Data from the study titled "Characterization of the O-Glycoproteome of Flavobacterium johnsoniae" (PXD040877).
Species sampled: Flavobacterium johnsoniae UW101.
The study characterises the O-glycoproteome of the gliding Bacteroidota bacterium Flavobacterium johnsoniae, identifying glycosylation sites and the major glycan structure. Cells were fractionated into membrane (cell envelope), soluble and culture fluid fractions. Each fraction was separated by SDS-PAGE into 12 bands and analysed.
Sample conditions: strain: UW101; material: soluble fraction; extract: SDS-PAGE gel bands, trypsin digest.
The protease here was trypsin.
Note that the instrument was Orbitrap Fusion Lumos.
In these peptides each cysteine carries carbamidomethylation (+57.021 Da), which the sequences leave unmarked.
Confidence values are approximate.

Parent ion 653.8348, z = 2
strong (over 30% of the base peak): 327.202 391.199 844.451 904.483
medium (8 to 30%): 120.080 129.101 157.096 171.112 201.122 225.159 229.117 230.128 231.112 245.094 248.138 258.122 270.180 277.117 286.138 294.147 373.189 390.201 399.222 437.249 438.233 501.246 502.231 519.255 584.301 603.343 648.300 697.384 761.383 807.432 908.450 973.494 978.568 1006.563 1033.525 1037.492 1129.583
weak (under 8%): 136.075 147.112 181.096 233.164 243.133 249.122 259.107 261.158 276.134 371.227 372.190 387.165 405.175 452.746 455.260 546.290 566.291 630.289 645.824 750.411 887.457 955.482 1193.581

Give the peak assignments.
y3	391.199
y3-CH4SO	327.202
y7-CH4SO	844.451
y8-CH4SO	973.494
y7	908.450
b2	171.112
y6	761.383
y6-CH4SO	697.384
y1-H2O	129.101
y5	648.300
b3	270.180
y8	1037.492
y4-NH3	502.231
y5-CH4SO	584.301
internal GVE	286.138
immonium F	120.080
y2	294.147
y4-H2O	501.246
y2-NH3	277.117
y10-CH4SO	1129.583
b4	399.222
y4	519.255
internal EFL	390.201
y3-H2O	373.189
y6-H2O^2	372.190
y1	147.112
y5-H2O	630.289
y2-H2O	276.134
y4-CH4SO	455.260
y10	1193.581
a4	371.227
b5	546.290

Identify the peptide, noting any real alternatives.
LGVEFLEQPM(ox)K
Estimated probability: 99%

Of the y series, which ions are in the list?
y1, y2, y3, y4, y5, y6, y7, y8 and y10.